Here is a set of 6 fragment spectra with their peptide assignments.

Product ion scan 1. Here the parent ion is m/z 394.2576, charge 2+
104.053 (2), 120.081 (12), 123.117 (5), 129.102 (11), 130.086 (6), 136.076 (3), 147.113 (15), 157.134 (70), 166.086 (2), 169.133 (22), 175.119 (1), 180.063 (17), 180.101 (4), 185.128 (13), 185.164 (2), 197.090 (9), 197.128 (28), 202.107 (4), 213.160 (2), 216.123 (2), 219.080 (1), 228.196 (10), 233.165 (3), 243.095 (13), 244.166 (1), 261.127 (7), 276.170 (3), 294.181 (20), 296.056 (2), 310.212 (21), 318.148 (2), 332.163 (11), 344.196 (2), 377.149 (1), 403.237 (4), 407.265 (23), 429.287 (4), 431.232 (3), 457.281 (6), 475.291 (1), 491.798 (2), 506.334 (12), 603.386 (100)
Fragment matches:
147.113,y1
294.181,y2
407.265,y3
506.334,y4
603.386,y5
185.128,b2
129.102,y1-H2O
130.086,y1-NH3
276.170,y2-H2O
157.134,a2
169.133,internal PV-CO
185.164,internal VL-CO
197.128,internal PV
213.160,internal VL
310.212,internal LPV
457.281,internal PVLF
120.081,immonium F
Best hit: ALPVLFK, probability 85%

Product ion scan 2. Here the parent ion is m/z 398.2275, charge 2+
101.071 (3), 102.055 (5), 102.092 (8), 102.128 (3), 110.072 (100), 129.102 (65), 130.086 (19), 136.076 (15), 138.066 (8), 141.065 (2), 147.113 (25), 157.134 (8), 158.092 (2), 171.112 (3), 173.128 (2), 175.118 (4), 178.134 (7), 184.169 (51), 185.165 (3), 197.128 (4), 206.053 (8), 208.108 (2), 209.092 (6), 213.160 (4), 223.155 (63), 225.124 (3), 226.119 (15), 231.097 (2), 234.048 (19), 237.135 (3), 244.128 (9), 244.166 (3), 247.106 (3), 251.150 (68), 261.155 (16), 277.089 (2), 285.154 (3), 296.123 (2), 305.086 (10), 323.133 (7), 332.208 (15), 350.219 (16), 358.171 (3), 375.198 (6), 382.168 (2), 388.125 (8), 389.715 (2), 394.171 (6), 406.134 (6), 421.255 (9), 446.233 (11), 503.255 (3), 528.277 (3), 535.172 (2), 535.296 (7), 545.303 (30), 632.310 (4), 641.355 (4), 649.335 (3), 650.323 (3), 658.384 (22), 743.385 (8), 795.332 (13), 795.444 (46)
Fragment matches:
147.113,y1
261.155,y2
375.198,y3
446.233,y4
545.303,y5
658.384,y6
251.150,b2
350.219,b3
421.255,b4
535.296,b5
649.335,b6
129.102,y1-H2O
130.086,y1-NH3
244.128,y2-NH3
358.171,y3-NH3
528.277,y5-NH3
641.355,y6-NH3
332.208,b3-H2O
632.310,b6-NH3
223.155,a2
389.715,precursor-NH3++
795.444,precursor
171.112,internal VA
185.165,internal LV-CO
213.160,internal LV
285.154,internal VAN
110.072,immonium H
Best hit: HLVANNK, probability 95%

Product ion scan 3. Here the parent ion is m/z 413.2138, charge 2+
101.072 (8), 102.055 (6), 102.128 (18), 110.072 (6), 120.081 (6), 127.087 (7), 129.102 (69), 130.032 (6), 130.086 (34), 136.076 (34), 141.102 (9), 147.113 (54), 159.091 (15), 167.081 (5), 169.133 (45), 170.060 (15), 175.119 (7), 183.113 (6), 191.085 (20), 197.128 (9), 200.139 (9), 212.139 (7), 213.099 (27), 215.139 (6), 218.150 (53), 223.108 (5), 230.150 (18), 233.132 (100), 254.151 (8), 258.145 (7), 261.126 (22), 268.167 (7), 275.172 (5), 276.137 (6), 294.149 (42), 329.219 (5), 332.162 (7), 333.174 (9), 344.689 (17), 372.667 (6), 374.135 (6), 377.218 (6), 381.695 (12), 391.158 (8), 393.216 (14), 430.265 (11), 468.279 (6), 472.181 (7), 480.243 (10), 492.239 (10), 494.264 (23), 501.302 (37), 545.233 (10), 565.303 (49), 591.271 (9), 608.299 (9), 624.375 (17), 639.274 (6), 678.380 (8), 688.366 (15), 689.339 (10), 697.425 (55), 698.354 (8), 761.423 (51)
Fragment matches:
147.113,y1
294.149,y2
393.216,y3
494.264,y4
565.303,y5
678.380,y6
261.126,b2
332.162,b3
129.102,y1-H2O
130.086,y1-NH3
230.150,y2-CH4SO
276.137,y2-H2O
329.219,y3-CH4SO
430.265,y4-CH4SO
501.302,y5-CH4SO
197.128,b2-CH4SO
268.167,b3-CH4SO
468.279,b5-CH4SO
233.132,a2
Best hit: M[+15.9949]LATVM[+15.9949]K, probability 95%

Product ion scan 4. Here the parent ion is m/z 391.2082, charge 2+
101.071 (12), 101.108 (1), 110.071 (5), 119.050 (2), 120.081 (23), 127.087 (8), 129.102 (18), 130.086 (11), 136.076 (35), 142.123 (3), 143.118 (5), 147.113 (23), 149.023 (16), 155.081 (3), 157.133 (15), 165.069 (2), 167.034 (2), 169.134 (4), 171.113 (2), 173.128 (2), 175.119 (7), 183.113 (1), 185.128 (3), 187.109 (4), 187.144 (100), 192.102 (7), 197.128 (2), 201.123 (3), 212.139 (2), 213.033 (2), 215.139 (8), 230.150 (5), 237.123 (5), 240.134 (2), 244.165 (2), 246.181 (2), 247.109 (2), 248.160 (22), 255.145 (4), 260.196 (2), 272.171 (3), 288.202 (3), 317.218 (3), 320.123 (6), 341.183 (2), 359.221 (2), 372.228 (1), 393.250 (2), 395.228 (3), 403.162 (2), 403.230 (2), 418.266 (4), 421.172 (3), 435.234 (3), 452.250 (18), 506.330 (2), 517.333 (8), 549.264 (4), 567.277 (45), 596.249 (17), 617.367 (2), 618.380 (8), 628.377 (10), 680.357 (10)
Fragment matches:
147.113,y1
248.160,y2
395.228,y3
452.250,y4
567.277,y5
680.357,y6
215.139,b2
129.102,y1-H2O
130.086,y1-NH3
230.150,y2-H2O
549.264,y5-H2O
197.128,b2-H2O
187.144,a2
320.123,internal DGF
421.172,internal DGFT
101.108,immonium K
120.081,immonium F
Best hit: TLDGFTK, probability 95%

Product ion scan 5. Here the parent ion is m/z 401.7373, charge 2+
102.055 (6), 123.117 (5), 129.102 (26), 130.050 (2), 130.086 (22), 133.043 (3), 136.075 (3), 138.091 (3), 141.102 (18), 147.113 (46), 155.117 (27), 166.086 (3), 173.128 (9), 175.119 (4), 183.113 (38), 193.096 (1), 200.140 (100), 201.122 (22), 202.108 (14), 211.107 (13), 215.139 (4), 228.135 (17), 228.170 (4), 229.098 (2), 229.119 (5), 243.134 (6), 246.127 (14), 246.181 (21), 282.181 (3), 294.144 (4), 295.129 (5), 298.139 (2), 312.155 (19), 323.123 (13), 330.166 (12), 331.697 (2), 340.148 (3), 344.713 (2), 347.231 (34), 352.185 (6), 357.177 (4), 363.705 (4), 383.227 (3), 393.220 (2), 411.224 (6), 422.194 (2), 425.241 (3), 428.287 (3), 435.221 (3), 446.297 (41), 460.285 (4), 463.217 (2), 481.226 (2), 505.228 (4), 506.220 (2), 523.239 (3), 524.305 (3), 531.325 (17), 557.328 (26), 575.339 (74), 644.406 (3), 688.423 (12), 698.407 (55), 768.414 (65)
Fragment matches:
147.113,y1
246.181,y2
347.231,y3
446.297,y4
575.339,y5
688.423,y6
344.713,y6++
228.135,b2
357.177,b3
129.102,y1-H2O
130.086,y1-NH3
228.170,y2-H2O
428.287,y4-H2O
215.139,y4-NH3++
557.328,y5-H2O
211.107,b2-NH3
340.148,b3-NH3
200.140,a2
393.220,precursor-NH3++
173.128,internal VT-CO
183.113,internal VT-H2O
201.122,internal VT
229.119,internal EV
243.134,internal LE
312.155,internal EVT-H2O
330.166,internal EVT
102.055,immonium E
Best hit: NLEVTVK, probability 95%

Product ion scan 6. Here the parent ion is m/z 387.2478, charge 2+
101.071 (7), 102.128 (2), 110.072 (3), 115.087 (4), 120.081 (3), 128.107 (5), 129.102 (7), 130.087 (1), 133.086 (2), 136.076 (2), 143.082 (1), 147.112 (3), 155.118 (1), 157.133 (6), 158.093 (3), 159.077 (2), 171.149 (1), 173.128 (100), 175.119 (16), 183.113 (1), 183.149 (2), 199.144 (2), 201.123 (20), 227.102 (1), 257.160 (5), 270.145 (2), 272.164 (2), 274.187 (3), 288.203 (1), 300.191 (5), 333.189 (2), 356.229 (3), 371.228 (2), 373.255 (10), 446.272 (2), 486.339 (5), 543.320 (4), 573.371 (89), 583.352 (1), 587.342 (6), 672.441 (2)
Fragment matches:
175.119,y1
274.187,y2
373.255,y3
486.339,y4
573.371,y5
672.441,y6
201.123,b2
158.093,y1-NH3
257.160,y2-NH3
356.229,y3-NH3
183.113,b2-H2O
270.145,b3-H2O
173.128,a2
171.149,internal VV-CO
199.144,internal VV
300.191,internal VSI
Best hit: TVSIVVR, probability 95%

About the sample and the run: Sample source (organism): Danio rerio. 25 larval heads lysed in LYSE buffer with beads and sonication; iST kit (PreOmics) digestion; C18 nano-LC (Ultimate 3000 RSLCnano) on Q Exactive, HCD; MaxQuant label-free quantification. Sample conditions: material: larval heads. The proteins were cleaved with trypsin. Instrument: Q Exactive. Peaks come from MaxQuant's processed lists, in which most multiply charged fragments are given as 1+.